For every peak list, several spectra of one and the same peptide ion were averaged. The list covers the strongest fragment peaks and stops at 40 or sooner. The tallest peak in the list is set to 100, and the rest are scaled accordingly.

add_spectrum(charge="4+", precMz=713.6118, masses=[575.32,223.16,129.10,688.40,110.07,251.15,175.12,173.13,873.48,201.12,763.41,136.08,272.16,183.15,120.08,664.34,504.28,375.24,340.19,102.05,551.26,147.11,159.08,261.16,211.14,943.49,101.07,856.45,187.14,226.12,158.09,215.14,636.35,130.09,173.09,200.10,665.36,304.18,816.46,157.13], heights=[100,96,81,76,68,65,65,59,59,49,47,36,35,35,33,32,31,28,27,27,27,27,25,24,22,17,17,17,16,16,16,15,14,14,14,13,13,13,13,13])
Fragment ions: 175.12: y1, 375.24: y3, 504.28: y4, 575.32: y5, 688.40: y6, 816.46: y7, 873.48: y8, 251.15: b2, 551.26: b6, 664.34: b7, 763.41: b8, 158.09: y1-NH3, 856.45: y8-NH3, 304.18: b3-H2O, 223.16: a2, 636.35: a7, 173.13: int SL-CO, 183.15: int PI-CO, 201.12: int SL, 211.14: int PI, 340.19: int PIE, 101.07: imm(Q), 102.05: imm(E), 110.07: imm(H)
Likeliest peptide: HIAGGDLVKPIEVDGSNEM[Oxidation]GQLAESLR
Match confidence: 90%
Runners-up: none close
Modified residues: oxidation on M19 | Molecular formula: C120H199N35O43S | Theoretical neutral mass: 2850.4182 Da | Organism: Escherichia coli | Order not fixed by the main ion series: H1-I2, A3-D6, K9-M19, S25-L26

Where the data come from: Sample origin: Escherichia coli. Fragmentation mode: HCD.